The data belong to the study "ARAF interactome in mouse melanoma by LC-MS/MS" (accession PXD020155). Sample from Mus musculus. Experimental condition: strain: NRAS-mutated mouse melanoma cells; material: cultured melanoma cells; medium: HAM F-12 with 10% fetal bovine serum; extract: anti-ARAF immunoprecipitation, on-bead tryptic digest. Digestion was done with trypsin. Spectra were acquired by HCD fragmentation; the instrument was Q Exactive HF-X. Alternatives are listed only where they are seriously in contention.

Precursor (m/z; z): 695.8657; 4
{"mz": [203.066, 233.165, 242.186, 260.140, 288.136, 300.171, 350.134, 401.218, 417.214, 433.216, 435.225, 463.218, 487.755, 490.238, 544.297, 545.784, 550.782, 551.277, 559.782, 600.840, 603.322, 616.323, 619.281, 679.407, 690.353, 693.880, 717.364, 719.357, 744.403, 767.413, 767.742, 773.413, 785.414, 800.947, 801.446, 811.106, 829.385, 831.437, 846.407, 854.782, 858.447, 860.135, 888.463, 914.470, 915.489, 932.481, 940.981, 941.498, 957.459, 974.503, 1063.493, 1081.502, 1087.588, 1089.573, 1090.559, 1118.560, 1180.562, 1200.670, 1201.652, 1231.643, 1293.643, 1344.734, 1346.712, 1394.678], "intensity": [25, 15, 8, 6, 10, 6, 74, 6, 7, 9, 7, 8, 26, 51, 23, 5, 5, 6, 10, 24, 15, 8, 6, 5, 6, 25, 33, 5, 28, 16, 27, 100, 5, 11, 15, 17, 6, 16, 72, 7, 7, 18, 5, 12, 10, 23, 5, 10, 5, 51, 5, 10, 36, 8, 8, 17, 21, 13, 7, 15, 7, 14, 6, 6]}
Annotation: 203.066 (b2); 242.186 (int LK); 260.140 (int TW-CO); 288.136 (int TW); 300.171 (int WL); 350.134 (b3); 401.218 (int LTW); 433.216 (y4); 435.225 (a4); 463.218 (b4); 487.755 (y9^2); 490.238 (y5); 544.297 (y10^2); 600.840 (y11^2); 603.322 (y6); 619.281 (int PYRDS); 693.880 (y12^2); 717.364 (y7); 744.403 (y13^2); 773.413 (y20^3); 800.947 (y14^2); 801.446 (y14^2 13C); 811.106 (y21^3); 829.385 (y8-NH3); 846.407 (y8); 860.135 (y22^3); 974.503 (y9); 1063.493 (b9-H2O); 1081.502 (b9); 1087.588 (y10); 1089.573 (b18^2); 1180.562 (b10); 1200.670 (y11); 1293.643 (b11)
What it could be:
1. SDFIPYRDSVLTWLLKENLGGNSR | 0.99
Mods: none | Elemental formula: C125H194N34O38 | Calculated mass: 2779.4293 Da | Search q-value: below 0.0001 | From protein: Kinesin-like protein KIF1C (Kif1c, O35071) | Organism: Mus musculus | Observed mass: 2779.434 Da